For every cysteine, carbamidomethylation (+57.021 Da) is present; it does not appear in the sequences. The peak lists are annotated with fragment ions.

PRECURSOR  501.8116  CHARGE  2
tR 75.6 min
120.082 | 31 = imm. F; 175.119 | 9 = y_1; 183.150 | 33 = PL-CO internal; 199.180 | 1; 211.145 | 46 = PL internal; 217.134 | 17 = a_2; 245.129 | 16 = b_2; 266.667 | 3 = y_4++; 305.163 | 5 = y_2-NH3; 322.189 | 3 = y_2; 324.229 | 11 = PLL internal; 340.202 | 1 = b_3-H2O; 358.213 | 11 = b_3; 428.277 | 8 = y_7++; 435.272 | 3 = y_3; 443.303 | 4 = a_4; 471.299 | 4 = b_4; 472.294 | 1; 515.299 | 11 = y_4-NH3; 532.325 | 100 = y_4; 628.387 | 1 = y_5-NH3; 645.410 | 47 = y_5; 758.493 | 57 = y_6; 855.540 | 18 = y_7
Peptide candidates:
1. FPLLPLFR (99%)
Mods: none
Formula: C52H79N11O9
Monoisotopic mass: 1001.6062 Da
Mass error: +2.4 ppm
Share of listed intensity explained: 99%
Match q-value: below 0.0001
Organism: Brucella abortus
Observed mass: 1001.609 Da
Residues the ladder does not order: none

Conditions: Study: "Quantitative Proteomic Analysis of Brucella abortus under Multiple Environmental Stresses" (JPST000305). The specimen is from Brucella abortus. Sample conditions: strain: 104-M; material: cells. The peptides come from proteins digested with trypsin. Spectra were acquired on Q Exactive.